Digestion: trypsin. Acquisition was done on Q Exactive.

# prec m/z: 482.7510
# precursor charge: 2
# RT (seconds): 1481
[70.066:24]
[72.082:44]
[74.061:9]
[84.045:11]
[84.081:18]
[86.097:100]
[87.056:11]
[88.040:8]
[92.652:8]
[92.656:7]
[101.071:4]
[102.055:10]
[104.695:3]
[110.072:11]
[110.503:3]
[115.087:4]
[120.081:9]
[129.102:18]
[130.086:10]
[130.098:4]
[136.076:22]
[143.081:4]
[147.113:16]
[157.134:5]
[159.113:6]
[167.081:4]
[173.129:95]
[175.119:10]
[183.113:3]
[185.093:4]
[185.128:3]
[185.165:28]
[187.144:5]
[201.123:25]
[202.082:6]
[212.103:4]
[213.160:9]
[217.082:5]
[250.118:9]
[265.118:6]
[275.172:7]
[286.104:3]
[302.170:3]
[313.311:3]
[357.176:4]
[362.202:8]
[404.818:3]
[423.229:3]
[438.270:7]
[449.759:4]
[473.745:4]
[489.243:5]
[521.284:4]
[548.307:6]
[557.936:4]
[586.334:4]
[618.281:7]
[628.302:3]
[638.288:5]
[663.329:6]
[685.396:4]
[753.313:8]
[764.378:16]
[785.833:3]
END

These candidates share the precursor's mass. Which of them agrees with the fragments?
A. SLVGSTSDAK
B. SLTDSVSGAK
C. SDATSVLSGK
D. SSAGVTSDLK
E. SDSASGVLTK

Answer: B (SLTDSVSGAK). Match counts for b and y ions: 3 for A, 8 for B, 1 for C, 1 for D and 1 for E.

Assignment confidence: firm
Identified fragments: 86.10 -> L/I immonium; 173.13 -> a2; 72.08 -> V immonium; 201.12 -> b2; 84.08 -> K-NH3 immonium; 129.10 -> y1-H2O; 764.38 -> y8; 147.11 -> y1; 130.09 -> y1-NH3; 74.06 -> T immonium; 362.20 -> y4; 88.04 -> D immonium; 275.17 -> y3; 548.31 -> y6; 663.33 -> y7; 217.08 -> TD internal; 473.75 -> parent-H2O^2; 183.11 -> b2-H2O; 302.17 -> b3